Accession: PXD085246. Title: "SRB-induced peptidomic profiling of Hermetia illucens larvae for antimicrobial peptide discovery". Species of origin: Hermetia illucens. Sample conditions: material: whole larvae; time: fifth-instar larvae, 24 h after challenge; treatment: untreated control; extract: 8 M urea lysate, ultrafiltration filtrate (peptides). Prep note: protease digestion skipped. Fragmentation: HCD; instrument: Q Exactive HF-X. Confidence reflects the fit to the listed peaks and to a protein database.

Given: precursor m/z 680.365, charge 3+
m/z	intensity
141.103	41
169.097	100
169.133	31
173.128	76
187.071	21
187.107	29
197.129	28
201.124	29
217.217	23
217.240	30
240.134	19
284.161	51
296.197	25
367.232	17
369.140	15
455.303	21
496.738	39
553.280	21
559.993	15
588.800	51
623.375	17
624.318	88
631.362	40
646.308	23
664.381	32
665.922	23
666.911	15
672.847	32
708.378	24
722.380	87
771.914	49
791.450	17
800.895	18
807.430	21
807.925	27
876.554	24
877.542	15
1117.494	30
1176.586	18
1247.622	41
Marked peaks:
* 169.097 = y2-H2O+
* 187.107 = y2+
* 240.134 = internal AAP
* 284.161 = y3+
* 296.197 = internal PVV
* 367.232 = internal APVV
* 496.738 = b9++
* 553.280 = b10++
* 588.800 = b11++
* 624.318 = b12++
* 672.847 = b13++
* 722.380 = b14++
* 771.914 = b15++
* 807.430 = b16++
* 807.925 = b16++ isotope
* 1176.586 = b11+
* 1247.622 = b12+
Ranked matches:
#1 YNAHAINHAIAAPVVAAAPAP [99%]
Modifications: none; Monoisotopic mass: 2038.0748 Da; Protein match: Uncharacterized protein (HERILL_LOCUS5717, A0A7R8YRC1)